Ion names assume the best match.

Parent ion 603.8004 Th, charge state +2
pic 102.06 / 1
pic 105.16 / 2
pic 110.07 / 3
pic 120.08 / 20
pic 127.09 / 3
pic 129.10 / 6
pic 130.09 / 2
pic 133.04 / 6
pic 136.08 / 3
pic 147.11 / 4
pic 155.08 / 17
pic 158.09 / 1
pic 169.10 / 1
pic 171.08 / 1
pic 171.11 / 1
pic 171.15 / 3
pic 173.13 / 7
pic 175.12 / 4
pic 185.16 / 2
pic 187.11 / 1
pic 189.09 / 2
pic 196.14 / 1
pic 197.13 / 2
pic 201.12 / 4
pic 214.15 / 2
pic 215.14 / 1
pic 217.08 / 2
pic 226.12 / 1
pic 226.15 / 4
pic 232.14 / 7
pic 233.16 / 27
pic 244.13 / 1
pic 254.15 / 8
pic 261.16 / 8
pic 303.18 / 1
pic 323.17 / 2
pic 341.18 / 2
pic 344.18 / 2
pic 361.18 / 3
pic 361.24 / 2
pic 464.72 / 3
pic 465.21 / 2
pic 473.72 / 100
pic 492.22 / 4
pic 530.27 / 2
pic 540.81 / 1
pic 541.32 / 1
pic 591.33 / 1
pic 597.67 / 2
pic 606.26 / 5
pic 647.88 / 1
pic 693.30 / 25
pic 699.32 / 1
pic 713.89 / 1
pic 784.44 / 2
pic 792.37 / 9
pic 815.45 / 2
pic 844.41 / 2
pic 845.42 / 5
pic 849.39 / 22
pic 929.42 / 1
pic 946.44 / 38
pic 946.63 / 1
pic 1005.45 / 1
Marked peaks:
y1+: 175.12
y2+: 232.14
y3+: 361.18
y4+: 492.22
y5+: 606.26
y6+: 693.30
y7+: 792.37
y8+: 849.39
y9+: 946.44
y9++: 473.72
y10++: 530.27
b2+: 261.16
y1-NH3+: 158.09
y9-H2O++: 464.72
y9-NH3++: 465.21
a2+: 233.16
int PG-CO: 127.09
int PG: 155.08
int VS-H2O: 169.10
int VS: 187.11
int GVS-H2O: 226.12
int GVS: 244.13
int PGV: 254.15
int PGVS: 341.18
E immonium: 102.06
F immonium: 120.08
Peptide matches:
* FLPGVSNMEGR (almost certain)
Molecular formula: C52H83N15O16S
Monoisotopic mass: 1205.5863 Da
Bonds covered: 10 of 10
Neutral mass: 1205.586 Da

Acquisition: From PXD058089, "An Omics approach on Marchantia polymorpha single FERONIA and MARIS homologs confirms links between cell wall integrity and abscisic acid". The biological source of the sample is Marchantia polymorpha. Sample conditions: run type: fraction series; material: thallus with rhizoids; pooled conditions: Tak-1, Tak-2, Mpfer-1, Mpmri-1; extract: strong cation exchange fractionation; fraction: SCX fraction 8. The digesting enzyme was trypsin. Spectra from Q Exactive Plus, fragmentation method HCD.